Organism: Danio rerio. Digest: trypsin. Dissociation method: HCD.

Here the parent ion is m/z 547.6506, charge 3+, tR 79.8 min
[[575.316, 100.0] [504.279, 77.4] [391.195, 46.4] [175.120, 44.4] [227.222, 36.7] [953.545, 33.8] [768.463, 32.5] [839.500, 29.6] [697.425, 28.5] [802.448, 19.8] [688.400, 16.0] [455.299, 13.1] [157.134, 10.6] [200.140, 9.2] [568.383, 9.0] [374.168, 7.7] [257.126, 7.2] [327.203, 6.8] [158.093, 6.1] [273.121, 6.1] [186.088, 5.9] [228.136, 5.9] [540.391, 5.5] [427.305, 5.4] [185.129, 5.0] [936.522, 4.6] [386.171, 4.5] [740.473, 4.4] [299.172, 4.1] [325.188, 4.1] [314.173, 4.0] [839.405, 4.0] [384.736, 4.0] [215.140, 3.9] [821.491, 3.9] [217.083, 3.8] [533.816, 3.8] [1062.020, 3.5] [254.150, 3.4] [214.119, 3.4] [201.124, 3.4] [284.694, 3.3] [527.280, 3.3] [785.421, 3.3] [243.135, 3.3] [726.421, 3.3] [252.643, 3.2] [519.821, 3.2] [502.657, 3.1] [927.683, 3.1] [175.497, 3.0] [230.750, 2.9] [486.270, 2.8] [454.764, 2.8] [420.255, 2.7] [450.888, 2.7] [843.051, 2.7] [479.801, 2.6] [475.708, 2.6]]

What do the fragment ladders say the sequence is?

Taking the precursor at m/z 547.6506 with its charge of 3+, we get a neutral mass of 1639.930 Da.

y-ion ladder, read starting at the C-terminus, from H2O plus a proton (19.018):
y1 175.120: +156.102 = R
y3 391.195: +216.075 = a gap that may be C + L/I, or D + T, or E + S (this step gives no order)
y4 504.279: +113.084 = L/I
y5 575.316: +71.037 = A
y6 688.400: +113.084 = L/I
y7 802.448: +114.048 = N
The last y ion falls 838.49 short of MH+, which corresponds to a gap, not read here

b series read N-terminus first; origin at a proton (1.007):
b ion 455.299: +454.292 = a gap, not read here
b ion 568.383: +113.084 = L/I
b ion 697.425: +129.042 = E
b ion 768.463: +71.038 = A
b ion 839.500: +71.037 = A
b ion 953.545: +114.045 = N

The steps fix [454.292 Da]LEAANLAL[216.075 Da]R, where a mass stands for residues that they leave open. I and L are not distinguished.

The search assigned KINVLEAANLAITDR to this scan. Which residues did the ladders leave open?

454.292 Da is KINV, whose residues add up to 454.290.
216.075 Da is TD, whose residues add up to 216.075.
Its calculated mass is 1639.926 Da, and the precursor gives 1639.930.

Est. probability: 0.99
Fragment assignments: {"y5": 575.316, "y4": 504.279, "y3": 391.195, "y1": 175.120, "b9": 953.545, "b7": 768.463, "b8": 839.500, "b6": 697.425, "y7": 802.448, "y6": 688.400, "b4": 455.299, "int. LA-CO": 157.134, "int. IN-CO": 200.140, "b5": 568.383, "y3-NH3": 374.168, "int. AAN": 257.126, "int. INV": 327.203, "y1-NH3": 158.093, "y2-NH3": 273.121, "int. AN": 186.088, "int. IN": 228.136, "a5": 540.391, "a4": 427.305, "int. LA": 185.129, "b9-NH3": 936.522, "int. EAAN": 386.171, "a7": 740.473, "int. ANL": 299.172, "int. LEA": 314.173, "b7^2": 384.736, "int. IT": 215.140, "b8-H2O": 821.491, "int. TD": 217.083, "b10^2": 533.816, "int. NV": 214.119, "b5^2": 284.694, "y7-NH3": 785.421, "int. LE": 243.135, "y4^2": 252.643, "y4-H2O": 486.270, "b8^2": 420.255}